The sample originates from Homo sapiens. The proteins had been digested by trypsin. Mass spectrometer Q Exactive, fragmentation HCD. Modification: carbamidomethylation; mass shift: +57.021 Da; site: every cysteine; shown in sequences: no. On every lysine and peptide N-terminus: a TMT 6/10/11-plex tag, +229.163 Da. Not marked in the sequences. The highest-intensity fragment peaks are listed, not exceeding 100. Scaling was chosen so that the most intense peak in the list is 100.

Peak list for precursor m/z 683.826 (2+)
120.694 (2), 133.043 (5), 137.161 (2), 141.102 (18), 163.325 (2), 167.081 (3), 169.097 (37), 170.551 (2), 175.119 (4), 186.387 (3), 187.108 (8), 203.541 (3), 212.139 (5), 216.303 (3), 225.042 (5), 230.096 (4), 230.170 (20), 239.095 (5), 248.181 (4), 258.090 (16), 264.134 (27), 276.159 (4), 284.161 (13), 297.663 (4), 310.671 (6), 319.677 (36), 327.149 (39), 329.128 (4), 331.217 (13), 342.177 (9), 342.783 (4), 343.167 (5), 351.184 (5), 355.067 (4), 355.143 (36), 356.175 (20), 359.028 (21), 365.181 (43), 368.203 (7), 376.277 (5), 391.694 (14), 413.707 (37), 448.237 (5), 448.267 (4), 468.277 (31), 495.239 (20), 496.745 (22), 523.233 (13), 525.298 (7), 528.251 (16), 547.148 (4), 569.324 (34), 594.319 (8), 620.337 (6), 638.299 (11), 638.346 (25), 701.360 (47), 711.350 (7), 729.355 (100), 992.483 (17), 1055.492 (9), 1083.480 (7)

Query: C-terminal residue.
Proline (P).

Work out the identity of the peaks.
133.043  immonium C(cam)
169.097  y2-H2O
187.108  y2
230.170  cleaved tag
284.161  y3
329.128  int. CPA
331.217  b1
355.143  int. CPP
413.707  b5 2+
468.277  b2
523.233  int. PPCPA
569.324  b3
638.299  y6
701.360  a4
711.350  b4-H2O
729.355  b4

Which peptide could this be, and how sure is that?
THTCPPCPAP
Estimated confidence: secure

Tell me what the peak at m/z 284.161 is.
The signal at m/z 284.161 is annotated y3: the last 3 residues (PAP), charge 1+.

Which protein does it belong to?
Immunoglobulin gamma-1 heavy chain (P0DOX5), residues 225 to 234 (other genes whose proteins hold it: 1).